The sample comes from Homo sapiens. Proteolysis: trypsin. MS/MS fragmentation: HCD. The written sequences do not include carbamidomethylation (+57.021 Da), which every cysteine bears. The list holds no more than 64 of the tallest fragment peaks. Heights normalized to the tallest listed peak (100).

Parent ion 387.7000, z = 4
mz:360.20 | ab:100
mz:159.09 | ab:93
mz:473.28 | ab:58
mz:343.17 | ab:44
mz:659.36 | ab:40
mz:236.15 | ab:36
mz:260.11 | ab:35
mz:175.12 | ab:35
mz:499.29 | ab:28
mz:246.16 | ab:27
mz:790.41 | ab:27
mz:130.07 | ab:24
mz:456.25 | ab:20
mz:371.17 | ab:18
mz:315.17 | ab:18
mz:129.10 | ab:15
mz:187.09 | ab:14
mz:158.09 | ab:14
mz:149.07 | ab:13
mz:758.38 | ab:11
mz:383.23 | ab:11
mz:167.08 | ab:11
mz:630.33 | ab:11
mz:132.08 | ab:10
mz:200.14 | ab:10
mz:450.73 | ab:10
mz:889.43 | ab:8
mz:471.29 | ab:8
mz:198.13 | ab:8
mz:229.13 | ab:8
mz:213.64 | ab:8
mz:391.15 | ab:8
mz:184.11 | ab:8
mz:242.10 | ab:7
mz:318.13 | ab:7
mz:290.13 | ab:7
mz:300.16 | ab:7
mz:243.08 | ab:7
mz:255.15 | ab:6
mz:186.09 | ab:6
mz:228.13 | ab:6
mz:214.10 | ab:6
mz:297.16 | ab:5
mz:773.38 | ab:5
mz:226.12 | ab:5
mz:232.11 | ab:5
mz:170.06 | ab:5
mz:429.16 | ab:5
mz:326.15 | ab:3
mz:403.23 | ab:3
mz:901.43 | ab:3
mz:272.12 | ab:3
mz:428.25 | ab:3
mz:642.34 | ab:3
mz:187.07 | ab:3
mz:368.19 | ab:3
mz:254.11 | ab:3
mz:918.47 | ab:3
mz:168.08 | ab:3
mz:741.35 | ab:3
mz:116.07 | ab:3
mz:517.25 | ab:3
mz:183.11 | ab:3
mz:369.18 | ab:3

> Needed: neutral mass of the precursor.
Mass (neutral) 1546.771 Da, computed as (m/z − 1.00728) × 4.

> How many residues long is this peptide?
The peptide is 13 residues long.

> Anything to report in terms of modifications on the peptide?
None.

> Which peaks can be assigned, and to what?
* 175.12 = y1 +R
* 246.16 = y2 +A
* 360.20 = y3 +N
* 473.28 = y4 +L
* 659.36 = y5 +W
* 790.41 = y6 +M
* 918.47 = y7 +Q
* 200.14 = b2 +AK
* 315.17 = b3 +D
* 499.29 = b5 +AI
* 630.33 = b6 +M
* 758.38 = b7 +Q
* 889.43 = b8 +M
* 158.09 = y1-NH3
* 229.13 = y2-NH3
* 456.25 = y4-NH3
* 642.34 = y5-NH3
* 773.38 = y6-NH3
* 901.43 = y7-NH3
* 183.11 = b2-NH3
* 297.16 = b3-H2O
* 368.19 = b4-H2O
* 369.18 = b4-NH3
* 471.29 = a5
* 186.09 = int. NA
* 187.07 = int. DA
* 228.13 = int. LN
* 232.11 = int. MQ-CO
* 260.11 = int. MQ
* 290.13 = int. MW-CO
* 300.16 = int. DAI
* 318.13 = int. MW
* 391.15 = int. MQM
* 428.25 = int. KDAI
* 159.09 = immonium W

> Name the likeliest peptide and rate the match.
1) AKDAIMQMWLNAR 0.98